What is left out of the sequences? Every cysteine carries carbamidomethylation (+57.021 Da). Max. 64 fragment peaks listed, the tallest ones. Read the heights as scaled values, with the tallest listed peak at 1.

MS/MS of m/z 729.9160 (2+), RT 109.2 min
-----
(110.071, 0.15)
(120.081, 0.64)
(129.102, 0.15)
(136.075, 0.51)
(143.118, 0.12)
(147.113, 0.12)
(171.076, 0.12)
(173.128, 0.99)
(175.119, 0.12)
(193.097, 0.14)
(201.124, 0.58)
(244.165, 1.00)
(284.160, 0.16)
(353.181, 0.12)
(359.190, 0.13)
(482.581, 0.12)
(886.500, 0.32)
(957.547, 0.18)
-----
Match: SITSLAIMGLLDPK (confidence 0.90)
Mods: none
Precursor error: +0.8 ppm
Share of listed intensity explained: 64%
Bond coverage: 6 of 13
Neutral mass: 1457.817 Da
Matched peaks: 129.102 y1-18, 147.113 y1, 173.128 a2, 201.124 b2, 244.165 y2, 284.160 b3-18, 359.190 y3, 886.500 y8, 957.547 y9

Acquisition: The sample originates from Microbacterium sp. Sample conditions: strain: HG3. The peptides result from digestion with trypsin. Mass spectrometer: Q Exactive HF.